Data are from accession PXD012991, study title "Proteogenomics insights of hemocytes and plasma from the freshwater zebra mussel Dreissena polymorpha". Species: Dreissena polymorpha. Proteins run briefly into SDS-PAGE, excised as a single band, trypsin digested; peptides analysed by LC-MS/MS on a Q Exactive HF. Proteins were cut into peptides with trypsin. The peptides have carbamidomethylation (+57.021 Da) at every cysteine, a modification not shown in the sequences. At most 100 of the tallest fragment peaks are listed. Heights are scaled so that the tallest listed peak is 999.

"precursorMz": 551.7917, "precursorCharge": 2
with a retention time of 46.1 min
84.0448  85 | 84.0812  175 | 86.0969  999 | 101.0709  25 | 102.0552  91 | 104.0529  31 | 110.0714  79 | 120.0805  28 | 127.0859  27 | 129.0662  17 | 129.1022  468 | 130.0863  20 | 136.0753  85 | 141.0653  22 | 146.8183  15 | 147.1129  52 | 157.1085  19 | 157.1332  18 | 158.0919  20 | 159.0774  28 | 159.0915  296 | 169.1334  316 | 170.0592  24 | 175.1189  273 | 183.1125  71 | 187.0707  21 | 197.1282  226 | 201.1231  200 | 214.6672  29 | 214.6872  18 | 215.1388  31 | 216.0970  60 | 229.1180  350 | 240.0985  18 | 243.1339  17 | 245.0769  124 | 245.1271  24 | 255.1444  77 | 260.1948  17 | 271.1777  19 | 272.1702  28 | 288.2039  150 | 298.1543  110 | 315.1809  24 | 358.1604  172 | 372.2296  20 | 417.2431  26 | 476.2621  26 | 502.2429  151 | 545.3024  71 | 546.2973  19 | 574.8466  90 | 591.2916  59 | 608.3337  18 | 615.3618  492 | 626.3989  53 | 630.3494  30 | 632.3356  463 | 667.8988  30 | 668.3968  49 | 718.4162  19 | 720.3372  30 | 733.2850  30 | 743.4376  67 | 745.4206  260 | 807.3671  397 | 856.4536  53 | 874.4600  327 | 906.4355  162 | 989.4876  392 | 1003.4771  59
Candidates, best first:
1) IDELSQELR: secure, 99%
Modifications: none | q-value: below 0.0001 | Neutral mass: 1101.569 Da | Order not fixed by the main ion series: none
Annotation: 86.0969 L/I immonium, 632.3356 y5, 989.4876 y8, 229.1180 b2, 874.4600 y7, 175.1189 y1, 745.4206 y6, 201.1231 a2, 358.1604 b3, 288.2039 y2, 245.0769 int(DE), 102.0552 E immonium, 84.0448 E-H2O immonium, 545.3024 y4, 216.0970 int(SQ), 856.4536 y7-H2O, 215.1388 int(EL-CO), 417.2431 y3, 101.0709 Q immonium, 158.0919 y1-NH3, 271.1777 y2-NH3, 157.1085 y1-H2O, 243.1339 int(EL)